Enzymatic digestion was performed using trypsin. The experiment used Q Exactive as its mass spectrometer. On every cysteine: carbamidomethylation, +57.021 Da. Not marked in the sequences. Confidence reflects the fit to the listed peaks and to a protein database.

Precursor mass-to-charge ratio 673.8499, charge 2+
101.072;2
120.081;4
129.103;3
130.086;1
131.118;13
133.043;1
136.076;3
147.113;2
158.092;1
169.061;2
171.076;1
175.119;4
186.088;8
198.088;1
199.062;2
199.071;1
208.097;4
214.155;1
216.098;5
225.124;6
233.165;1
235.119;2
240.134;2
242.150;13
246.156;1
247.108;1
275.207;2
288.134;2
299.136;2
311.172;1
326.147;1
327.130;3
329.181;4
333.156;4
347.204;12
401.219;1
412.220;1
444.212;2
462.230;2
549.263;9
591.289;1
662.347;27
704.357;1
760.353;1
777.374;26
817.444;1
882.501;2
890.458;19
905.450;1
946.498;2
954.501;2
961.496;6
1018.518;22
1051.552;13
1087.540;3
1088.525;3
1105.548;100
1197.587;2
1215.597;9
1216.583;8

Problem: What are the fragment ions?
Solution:
m/z 175.119: y1
m/z 246.156: y2
m/z 347.204: y3
m/z 462.230: y4
m/z 549.263: y5
m/z 662.347: y6
m/z 777.374: y7
m/z 890.458: y8
m/z 961.496: y9
m/z 1018.518: y10
m/z 1105.548: y11
m/z 242.150: b2
m/z 329.181: b3
m/z 158.092: y1-NH3
m/z 760.353: y7-NH3
m/z 1087.540: y11-H2O
m/z 1088.525: y11-NH3
m/z 1215.597: y12-H2O
m/z 1216.583: y12-NH3
m/z 225.124: b2-NH3
m/z 311.172: b3-H2O
m/z 214.155: a2
m/z 198.088: int(QS-H2O)
m/z 216.098: int(QS)
m/z 101.072: imm Q

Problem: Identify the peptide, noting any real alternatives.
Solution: IQSGALDLSDTAR
Match confidence: 99%